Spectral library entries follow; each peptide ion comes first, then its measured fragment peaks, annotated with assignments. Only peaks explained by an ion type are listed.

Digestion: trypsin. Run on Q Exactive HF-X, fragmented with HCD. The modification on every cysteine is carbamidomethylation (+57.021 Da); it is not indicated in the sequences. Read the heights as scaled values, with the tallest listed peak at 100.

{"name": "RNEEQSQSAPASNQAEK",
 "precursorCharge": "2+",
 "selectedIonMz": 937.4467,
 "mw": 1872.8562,
 "peakList": {"1527.7094": [11, "b14"],"1285.5933": [15, "b12"],"1198.5696": [22, "b11"],"1030.4680": [100, "b9"],"1002.4824": [28, "y10"],"959.4344": [16, "b8"],"928.9316": [66, "precursor-NH3++"],"928.4466": [22, "precursor-H2O++"],"915.4635": [13, "y9"],"872.3939": [13, "b7"],"844.4283": [71, "y8"],"799.8654": [11, "b15++"],"676.3365": [23, "y6"],"657.3028": [10, "b5"],"529.2427": [15, "b4"],"347.1973": [22, "y3"],"276.1599": [19, "y2"],"258.1471": [10, "y2-H2O"],"256.1328": [10, "internal SAP"],"147.1151": [20, "y1"]}}
Confidence: 0.99

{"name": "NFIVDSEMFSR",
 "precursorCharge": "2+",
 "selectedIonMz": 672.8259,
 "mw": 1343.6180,
 "peakList": {"1083.5284": [49, "y9"],"970.4424": [89, "y8"],"871.3727": [48, "y7"],"756.3440": [31, "y6"],"540.2668": [11, "y4"],"375.2074": [51, "b3"],"358.1803": [8, "b3-NH3"],"262.1222": [66, "b2"],"234.1269": [100, "a2"],"175.1213": [16, "y1"],"120.0826": [50, "imm. F"],"102.0567": [10, "imm. E"]}}
Confidence: 0.99